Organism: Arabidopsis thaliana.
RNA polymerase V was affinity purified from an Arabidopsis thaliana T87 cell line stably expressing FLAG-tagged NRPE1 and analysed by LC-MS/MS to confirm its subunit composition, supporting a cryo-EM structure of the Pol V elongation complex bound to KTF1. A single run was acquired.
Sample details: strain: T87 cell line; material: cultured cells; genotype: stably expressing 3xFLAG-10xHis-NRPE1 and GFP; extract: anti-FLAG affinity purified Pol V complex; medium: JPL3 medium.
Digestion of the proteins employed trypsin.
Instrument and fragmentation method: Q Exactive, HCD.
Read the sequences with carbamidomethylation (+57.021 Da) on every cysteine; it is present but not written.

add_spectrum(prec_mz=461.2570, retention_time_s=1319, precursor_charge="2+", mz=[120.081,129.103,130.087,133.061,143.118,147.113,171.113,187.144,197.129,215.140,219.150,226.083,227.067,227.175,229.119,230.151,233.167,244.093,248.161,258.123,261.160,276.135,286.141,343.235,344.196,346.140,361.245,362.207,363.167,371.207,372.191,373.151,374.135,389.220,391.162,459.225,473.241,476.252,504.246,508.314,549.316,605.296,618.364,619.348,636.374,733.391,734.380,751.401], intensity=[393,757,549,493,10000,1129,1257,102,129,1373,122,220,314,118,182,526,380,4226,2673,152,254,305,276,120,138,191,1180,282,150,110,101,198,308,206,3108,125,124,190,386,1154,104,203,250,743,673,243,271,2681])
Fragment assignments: y1 +K at 147.113, y2 +T at 248.161, y3 +I at 361.245, y4 +F at 508.314, y5 +Q at 636.374, y6 +D at 751.401, b2 +GL at 171.113, b3 +D at 286.141, y1-H2O at 129.103, y1-NH3 at 130.087, y2-H2O at 230.151, y3-H2O at 343.235, y5-H2O at 618.364, y5-NH3 at 619.348, y6-H2O at 733.391, y6-NH3 at 734.380, a2 at 143.118, internal IT-CO at 187.144, internal IT-H2O at 197.129, internal IT at 215.140, internal LD at 229.119, internal FI-CO at 233.167, internal DQ at 244.093, internal FI at 261.160, internal QF at 276.135, internal FIT-H2O at 344.196, internal FIT at 362.207, internal QFI at 389.220, internal DQF at 391.162, internal LDQF at 504.246, imm. F at 120.081
Peptide matches:
#1 GLDQFITK (confidence 0.99)
Modified residues: none
Mass error: +2.9 ppm
Matched intensity: 92%
Bonds covered: 6 of 7
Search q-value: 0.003
Residues whose order the peaks leave open: G1-L2